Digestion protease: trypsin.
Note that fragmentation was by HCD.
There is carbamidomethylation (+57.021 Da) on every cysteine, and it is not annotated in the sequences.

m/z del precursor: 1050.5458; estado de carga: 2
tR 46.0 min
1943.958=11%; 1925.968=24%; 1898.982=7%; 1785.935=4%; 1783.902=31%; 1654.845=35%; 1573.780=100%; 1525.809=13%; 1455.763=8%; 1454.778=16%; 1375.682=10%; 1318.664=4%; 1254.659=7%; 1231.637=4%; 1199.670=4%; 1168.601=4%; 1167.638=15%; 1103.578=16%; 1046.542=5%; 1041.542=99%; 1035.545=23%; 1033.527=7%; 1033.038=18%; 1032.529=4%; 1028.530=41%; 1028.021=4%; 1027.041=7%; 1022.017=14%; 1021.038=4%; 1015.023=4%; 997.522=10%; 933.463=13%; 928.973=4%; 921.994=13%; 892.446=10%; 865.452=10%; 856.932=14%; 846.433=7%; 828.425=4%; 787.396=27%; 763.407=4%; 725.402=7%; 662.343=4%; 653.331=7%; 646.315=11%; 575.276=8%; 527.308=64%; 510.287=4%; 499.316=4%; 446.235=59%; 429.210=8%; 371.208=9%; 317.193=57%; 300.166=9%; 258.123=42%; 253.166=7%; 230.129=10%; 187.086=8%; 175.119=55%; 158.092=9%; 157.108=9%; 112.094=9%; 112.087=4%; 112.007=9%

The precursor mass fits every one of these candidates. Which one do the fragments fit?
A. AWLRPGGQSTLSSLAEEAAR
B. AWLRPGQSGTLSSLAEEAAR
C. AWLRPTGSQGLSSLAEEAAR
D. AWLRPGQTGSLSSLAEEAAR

The peptide is AWLRPTGSQGLSSLAEEAAR (C).

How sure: 99%
Peak annotations: 175.119 y1+, 317.193 y3+, 446.235 y4+, 575.276 y5+, 646.315 y6+, 846.433 y8+, 933.463 y9+, 1046.542 y10+, 1103.578 y11+, 1231.637 y12+, 1318.664 y13+, 1375.682 y14+, 1573.780 y16+, 787.396 y16++, 865.452 y17++, 921.994 y18++, 1015.023 y19++, 258.123 b2+, 371.208 b3+, 527.308 b4+, 725.402 b6+, 997.522 b9+, 1167.638 b11+, 1254.659 b12+, 1454.778 b14+, 1525.809 b15+, 763.407 b15++, 1654.845 b16+, 1783.902 b17+, 892.446 b17++, 1925.968 b19+, 157.108 y1-H2O+, 158.092 y1-NH3+, 300.166 y3-NH3+, 429.210 y4-NH3+, 828.425 y8-H2O+, 1028.530 y10-H2O+, 856.932 y17-NH3++, 510.287 b4-NH3+, 662.343 b13-H2O++, 230.129 a2+, 499.316 a4+, 1041.542 parent-H2O++, 112.087 immonium R-NH3